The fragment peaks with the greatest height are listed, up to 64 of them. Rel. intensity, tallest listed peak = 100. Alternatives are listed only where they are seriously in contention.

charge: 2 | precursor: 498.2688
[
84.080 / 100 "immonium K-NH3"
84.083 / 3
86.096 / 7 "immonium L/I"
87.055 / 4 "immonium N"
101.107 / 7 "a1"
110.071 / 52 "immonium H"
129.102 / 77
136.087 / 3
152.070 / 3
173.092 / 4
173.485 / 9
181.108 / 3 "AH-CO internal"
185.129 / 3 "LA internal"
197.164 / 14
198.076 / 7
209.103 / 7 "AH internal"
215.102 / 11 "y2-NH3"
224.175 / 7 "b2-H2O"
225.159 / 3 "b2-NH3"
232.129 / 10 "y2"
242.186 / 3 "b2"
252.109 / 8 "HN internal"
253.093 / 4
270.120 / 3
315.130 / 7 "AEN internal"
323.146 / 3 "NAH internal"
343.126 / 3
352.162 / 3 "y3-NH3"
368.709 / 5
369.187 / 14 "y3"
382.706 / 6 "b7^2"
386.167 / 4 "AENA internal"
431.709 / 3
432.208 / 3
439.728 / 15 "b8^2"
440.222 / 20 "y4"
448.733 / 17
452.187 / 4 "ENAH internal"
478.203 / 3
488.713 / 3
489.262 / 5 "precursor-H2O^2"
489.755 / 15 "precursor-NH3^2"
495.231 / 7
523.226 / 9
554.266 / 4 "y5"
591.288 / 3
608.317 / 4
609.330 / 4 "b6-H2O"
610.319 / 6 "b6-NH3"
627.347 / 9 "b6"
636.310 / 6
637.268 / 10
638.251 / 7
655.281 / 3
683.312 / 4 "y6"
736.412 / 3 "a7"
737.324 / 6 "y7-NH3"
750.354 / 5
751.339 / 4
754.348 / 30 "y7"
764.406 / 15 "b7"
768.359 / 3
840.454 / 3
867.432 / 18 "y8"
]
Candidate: KLAENAHNV (high, 99%)
Precursor mass error: +3.5 ppm
Share of listed intensity explained: 65%
Observed mass: 994.523 Da

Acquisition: Sample: Homo sapiens. Sample conditions: run type: fraction series; strain: SK-N-MC expressing HLA-A*02:01; material: cells; health: Ewing sarcoma; treatment: interferon gamma; dose: 100 IU/mL; time: 24 h; extract: HLA class I peptides (bb7.2 immunoprecipitation); fraction: 8. There was no protease digestion in this experiment. These are HCD spectra acquired on Orbitrap Fusion.